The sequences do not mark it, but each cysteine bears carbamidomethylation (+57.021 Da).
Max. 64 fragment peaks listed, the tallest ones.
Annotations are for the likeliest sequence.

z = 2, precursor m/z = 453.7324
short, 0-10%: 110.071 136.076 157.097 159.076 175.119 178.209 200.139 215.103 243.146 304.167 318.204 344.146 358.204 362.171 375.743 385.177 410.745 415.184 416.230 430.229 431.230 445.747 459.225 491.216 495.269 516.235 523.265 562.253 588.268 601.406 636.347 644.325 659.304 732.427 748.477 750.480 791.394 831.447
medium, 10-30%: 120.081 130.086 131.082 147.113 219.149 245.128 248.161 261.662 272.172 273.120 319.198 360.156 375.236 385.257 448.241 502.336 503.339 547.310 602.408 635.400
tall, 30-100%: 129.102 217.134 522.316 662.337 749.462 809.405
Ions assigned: {"809.405": "y(7)", "662.337": "y(6)", "217.134": "a(2)", "129.102": "y(1)-H2O", "120.081": "imm. F", "360.156": "b(3)", "547.310": "y(5)", "319.198": "y(3)", "147.113": "y(1)", "248.161": "y(2)", "245.128": "b(2)", "130.086": "y(1)-NH3", "448.241": "y(4)", "344.146": "int(DVE)", "415.184": "int(DVEA)", "791.394": "y(7)-H2O", "588.268": "b(5)", "431.230": "a(4)", "459.225": "b(4)", "491.216": "int(FDVE)", "659.304": "b(6)", "644.325": "y(6)-H2O", "430.229": "y(4)-H2O", "215.103": "int(DV)", "362.171": "int(FDV)"}
Leading candidate: PFDVEATK (0.99)
Modifications: none
Formula: C41H63N9O14
Bond coverage: 7 of 7
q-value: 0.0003
Precursor neutral mass: 905.450 Da

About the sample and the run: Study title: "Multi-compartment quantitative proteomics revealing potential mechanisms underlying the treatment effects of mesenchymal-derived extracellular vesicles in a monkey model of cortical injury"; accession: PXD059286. Sample source (organism): Macaca mulatta. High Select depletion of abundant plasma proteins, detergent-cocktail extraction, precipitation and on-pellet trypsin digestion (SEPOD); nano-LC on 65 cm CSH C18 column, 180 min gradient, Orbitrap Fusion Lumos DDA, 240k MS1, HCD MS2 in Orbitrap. The sample: material: depleted plasma; health: cortical injury of primary motor cortex; time: 14 days after injury (before second infusion). The sample was digested using trypsin. How were the spectra acquired? On Orbitrap Fusion Lumos, using HCD.